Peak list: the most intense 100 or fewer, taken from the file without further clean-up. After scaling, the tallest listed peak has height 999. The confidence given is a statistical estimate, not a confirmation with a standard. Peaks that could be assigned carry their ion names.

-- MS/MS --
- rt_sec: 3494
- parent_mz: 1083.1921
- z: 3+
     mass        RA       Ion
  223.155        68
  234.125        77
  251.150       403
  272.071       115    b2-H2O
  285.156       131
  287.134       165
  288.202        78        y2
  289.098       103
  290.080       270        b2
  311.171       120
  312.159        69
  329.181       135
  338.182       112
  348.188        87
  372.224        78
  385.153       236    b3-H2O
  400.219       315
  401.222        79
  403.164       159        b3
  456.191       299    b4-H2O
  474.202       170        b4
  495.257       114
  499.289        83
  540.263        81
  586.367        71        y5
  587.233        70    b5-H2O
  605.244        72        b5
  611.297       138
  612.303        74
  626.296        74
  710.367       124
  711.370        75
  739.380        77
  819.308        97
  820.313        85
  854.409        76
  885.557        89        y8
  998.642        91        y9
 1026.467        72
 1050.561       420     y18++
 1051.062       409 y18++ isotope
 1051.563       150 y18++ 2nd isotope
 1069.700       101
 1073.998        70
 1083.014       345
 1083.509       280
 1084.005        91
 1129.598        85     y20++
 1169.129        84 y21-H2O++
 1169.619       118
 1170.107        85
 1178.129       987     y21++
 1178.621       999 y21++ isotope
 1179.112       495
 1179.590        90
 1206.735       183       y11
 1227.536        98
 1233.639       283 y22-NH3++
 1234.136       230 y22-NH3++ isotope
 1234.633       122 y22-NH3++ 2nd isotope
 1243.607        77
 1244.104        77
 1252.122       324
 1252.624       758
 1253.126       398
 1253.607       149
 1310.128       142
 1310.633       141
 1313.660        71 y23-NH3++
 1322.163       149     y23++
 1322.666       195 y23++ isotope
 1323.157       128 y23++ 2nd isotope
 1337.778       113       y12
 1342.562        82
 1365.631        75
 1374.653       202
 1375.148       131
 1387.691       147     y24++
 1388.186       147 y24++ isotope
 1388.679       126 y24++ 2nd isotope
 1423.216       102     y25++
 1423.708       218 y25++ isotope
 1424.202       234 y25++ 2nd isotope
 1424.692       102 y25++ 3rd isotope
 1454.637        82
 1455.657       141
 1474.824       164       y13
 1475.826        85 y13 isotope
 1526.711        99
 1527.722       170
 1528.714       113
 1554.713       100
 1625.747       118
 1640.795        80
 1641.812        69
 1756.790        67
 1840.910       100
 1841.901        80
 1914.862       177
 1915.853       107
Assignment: EC[Carbamidomethyl]IAMC[Carbamidomethyl]QPGTPWENVHMHALSVILQGLR - 0.99
Modified residues: carbamidomethylation on C2 and carbamidomethylation on C6
Molecular formula: C140H223N41O40S4
Likely co-fragmented peptide: LTNAVEDPGYMTLSLISENKVDDLMFNSK/3 at m/z 1082.20, with b3 at 329.181, y3 at 348.188, b4 at 400.219, y4 at 495.257, b5 at 499.289, y5 at 626.296, y6 at 739.380, y7 at 854.409, y13 at 1526.711

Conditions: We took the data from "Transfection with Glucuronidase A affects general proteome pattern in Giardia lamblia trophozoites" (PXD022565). Source species: Giardia duodenalis assemblage B. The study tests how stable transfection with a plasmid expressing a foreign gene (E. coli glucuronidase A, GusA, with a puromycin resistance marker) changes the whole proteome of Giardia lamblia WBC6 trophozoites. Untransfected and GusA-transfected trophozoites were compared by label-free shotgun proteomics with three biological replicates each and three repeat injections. The sample: strain: WBC6; material: trophozoites; genotype: wild type (untransfected); medium: modified TYI-S-33. For digestion, trypsin was used. Spectra were recorded on Q Exactive HF using HCD fragmentation.